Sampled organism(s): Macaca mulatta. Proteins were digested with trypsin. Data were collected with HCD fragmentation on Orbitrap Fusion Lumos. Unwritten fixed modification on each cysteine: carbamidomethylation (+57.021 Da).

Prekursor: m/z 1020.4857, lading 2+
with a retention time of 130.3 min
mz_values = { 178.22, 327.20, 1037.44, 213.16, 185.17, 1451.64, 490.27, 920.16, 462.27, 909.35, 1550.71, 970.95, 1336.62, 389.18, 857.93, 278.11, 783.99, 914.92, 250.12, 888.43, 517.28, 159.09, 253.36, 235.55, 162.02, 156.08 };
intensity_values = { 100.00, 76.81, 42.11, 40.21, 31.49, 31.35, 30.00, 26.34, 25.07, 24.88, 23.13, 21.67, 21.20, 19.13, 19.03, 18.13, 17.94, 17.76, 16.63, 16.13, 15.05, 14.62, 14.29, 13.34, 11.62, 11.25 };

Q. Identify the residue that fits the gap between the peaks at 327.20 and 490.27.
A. A difference of 163.07 is observed; it matches tyrosine (Y), residue mass 163.06.

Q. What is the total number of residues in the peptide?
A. A total of 16 residues.

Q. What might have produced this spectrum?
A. VLNYVDWIKKEMEEED 99%

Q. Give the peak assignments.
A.
ion	m/z
immonium W	159.09
a2	185.17
b2	213.16
internal NY-CO	250.12
internal NY	278.11
b3	327.20
a4	462.27
b4	490.27
internal KKEM	517.28
y7	909.35
y15(2+)	970.95
y8	1037.44
y10	1336.62
y11	1451.64
y12	1550.71

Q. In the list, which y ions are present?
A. y7, y8, y10, y11, y12 and y15.